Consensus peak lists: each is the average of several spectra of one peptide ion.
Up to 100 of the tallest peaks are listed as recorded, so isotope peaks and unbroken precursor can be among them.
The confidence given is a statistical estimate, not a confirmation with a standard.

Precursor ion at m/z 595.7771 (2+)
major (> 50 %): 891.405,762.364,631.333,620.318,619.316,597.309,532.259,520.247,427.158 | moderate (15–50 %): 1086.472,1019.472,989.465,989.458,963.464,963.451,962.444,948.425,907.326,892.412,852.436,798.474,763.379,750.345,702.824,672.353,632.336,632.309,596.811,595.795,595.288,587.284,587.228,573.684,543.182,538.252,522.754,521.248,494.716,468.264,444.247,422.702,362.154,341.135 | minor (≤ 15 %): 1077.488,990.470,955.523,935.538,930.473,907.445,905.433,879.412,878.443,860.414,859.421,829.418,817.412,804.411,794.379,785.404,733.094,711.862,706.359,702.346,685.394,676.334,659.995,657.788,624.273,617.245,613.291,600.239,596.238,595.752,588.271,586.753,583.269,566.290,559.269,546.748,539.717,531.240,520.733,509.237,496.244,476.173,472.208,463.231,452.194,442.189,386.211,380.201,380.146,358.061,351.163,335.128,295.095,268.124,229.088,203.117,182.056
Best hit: NGGAEMVEEVR [99%]
PTMs: none
Bond coverage: 6 of 10
Peak annotations:
- b3, 229.088
- y4, 532.259
- b6-NH3, 543.182
- p-H2O(2+), 586.753
- y5, 631.333
- y5 13C, 632.336
- y6, 762.364
- y6 13C, 763.379
- y7, 891.405
- y7 13C, 892.412
- y8, 962.444
- y8 13C, 963.451
- y9, 1019.472

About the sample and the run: The sample was taken from Zea mays. Ion dissociation was performed by CID.